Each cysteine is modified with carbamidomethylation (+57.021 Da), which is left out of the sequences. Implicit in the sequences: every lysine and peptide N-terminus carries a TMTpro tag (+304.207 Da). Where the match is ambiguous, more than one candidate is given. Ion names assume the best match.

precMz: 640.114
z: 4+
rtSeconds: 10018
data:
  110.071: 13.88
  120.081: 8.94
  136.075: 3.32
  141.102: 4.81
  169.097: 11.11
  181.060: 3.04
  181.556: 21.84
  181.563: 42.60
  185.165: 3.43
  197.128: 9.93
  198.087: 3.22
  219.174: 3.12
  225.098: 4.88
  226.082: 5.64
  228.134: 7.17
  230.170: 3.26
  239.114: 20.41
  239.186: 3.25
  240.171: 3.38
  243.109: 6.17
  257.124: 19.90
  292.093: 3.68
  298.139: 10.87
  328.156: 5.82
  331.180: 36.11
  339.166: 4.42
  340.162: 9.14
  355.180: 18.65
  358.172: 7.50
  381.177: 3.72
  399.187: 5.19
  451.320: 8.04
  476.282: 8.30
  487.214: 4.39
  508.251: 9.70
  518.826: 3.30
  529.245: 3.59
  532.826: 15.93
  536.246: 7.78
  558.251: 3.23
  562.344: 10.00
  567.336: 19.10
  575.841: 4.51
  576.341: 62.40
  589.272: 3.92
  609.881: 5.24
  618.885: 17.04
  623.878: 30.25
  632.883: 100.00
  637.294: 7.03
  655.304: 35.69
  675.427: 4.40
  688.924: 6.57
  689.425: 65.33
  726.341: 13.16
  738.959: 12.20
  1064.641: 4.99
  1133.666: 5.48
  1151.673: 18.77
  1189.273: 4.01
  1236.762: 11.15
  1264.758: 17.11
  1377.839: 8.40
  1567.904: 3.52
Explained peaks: y2 (257.124); y3 (358.172); y4 (487.214); y5 (558.251); y6 (655.304); y6 2+ (328.156); y7 (726.341); b5 2+ (476.282); b6 (1064.641); b6 2+ (532.826); b7 (1151.673); b7 2+ (576.341); b8 (1264.758); b8 2+ (632.883); b9 (1377.839); b9 2+ (689.425); b10 2+ (738.959); y2-H2O (239.114); y3-H2O (340.162); y6-H2O (637.294); b7-H2O (1133.666); b7-H2O 2+ (567.336); b8-H2O 2+ (623.878); a8 (1236.762); internal AP-CO (141.102); internal AP (169.097); internal VQ (228.134); internal QN (243.109); internal PAE (298.139); internal PAET (399.187); internal PAETH (536.246); imm H (110.071); imm F (120.081)
Possible sequences:
1. RLETFLSLLVQNLAPAETHT - confident, 99%
PTMs: only the fixed ones; Formula: C109[13C]7H190N28[15N]2O34; Monoisotopic mass: 2556.4236 Da; Protein match: Inositol polyphosphate 1-phosphatase (INPP1, P49441); Neutral mass: 2556.427 Da

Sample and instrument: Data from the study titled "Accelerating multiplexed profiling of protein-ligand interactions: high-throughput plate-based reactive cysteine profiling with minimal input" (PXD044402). The biological source of the sample is Homo sapiens. The sample: strain: HEK293T; material: cell lysate; extract: DBIA-labelled cysteine peptides, streptavidin enrichment. The proteins had been digested by trypsin. Run on Orbitrap Eclipse, fragmented with HCD.